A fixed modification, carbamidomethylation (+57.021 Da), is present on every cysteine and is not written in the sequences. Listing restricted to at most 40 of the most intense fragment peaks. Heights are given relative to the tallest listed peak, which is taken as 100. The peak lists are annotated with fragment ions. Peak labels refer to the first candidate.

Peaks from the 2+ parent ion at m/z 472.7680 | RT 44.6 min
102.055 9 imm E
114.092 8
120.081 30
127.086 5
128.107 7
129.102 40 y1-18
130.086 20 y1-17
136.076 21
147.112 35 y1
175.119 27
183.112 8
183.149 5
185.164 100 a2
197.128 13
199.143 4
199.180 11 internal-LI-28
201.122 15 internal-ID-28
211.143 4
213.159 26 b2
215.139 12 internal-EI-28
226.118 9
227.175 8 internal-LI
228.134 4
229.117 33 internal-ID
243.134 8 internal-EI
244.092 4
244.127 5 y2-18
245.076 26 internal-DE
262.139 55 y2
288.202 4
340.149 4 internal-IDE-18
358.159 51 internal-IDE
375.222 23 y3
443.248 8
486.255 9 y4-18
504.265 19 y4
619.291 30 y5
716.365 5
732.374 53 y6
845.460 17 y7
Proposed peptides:
  VLIDEIDK (0.70)
  VLLDEIDK (0.25)
Measured neutral mass: 943.521 Da

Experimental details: Derived from Phaeodactylum tricornutum. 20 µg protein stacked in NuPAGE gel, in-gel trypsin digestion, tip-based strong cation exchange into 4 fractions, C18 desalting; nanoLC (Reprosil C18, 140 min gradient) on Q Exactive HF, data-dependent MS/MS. Enzyme used for proteolysis: trypsin. Instrument: Q Exactive HF, HCD.